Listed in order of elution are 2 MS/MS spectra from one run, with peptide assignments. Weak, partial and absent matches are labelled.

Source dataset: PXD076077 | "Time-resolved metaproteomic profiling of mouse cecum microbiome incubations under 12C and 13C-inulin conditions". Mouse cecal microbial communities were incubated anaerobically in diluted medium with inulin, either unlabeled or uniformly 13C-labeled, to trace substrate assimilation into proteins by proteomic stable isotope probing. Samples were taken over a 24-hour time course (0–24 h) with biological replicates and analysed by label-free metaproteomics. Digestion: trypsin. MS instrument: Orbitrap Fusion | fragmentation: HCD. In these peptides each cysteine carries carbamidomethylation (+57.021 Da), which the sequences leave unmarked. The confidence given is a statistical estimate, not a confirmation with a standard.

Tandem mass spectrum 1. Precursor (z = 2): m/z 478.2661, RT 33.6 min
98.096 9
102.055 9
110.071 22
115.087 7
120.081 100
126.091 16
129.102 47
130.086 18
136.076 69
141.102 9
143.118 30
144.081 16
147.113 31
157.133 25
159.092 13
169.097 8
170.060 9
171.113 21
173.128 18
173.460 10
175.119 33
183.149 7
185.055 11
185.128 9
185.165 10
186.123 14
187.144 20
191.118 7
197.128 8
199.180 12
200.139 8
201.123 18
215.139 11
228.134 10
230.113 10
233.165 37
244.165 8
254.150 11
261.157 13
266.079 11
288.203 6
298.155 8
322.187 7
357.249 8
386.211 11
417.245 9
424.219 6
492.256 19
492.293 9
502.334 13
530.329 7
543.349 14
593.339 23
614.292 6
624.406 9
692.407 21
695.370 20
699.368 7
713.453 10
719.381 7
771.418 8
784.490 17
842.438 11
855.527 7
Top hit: IGFITYGGK (confidence 70%)
Peak identities: 147.11 [y1], 261.16 [y3], 424.22 [y4], 842.44 [y8], 171.11 [b2], 695.37 [b6], 129.10 [y1-H2O], 130.09 [y1-NH3], 186.12 [y2-H2O], 143.12 [a2], 120.08 [imm. F], 136.08 [imm. Y]

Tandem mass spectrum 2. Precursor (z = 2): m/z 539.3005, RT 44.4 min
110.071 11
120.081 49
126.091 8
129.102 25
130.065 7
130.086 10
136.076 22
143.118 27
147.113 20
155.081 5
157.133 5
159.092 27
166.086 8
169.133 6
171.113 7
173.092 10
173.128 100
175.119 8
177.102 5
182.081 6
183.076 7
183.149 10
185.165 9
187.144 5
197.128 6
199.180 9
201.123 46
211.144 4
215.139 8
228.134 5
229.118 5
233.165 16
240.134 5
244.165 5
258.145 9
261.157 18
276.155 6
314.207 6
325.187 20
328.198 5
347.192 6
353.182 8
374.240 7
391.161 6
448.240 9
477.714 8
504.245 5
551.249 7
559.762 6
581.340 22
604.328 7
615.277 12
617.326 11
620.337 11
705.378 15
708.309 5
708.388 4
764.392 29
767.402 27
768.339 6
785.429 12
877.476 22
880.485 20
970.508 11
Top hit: SLIFNELNK (confidence 90%)
Order not shown by the fragments: S1-L2, N5-E6
Peak identities: 147.11 [y1], 261.16 [y2], 374.24 [y3], 617.33 [y5], 764.39 [y6], 877.48 [y7], 201.12 [b2], 314.21 [b3], 129.10 [y1-H2O], 130.09 [y1-NH3], 173.13 [a2], 391.16 [internal FNE], 504.25 [internal IFNE], 120.08 [imm. F]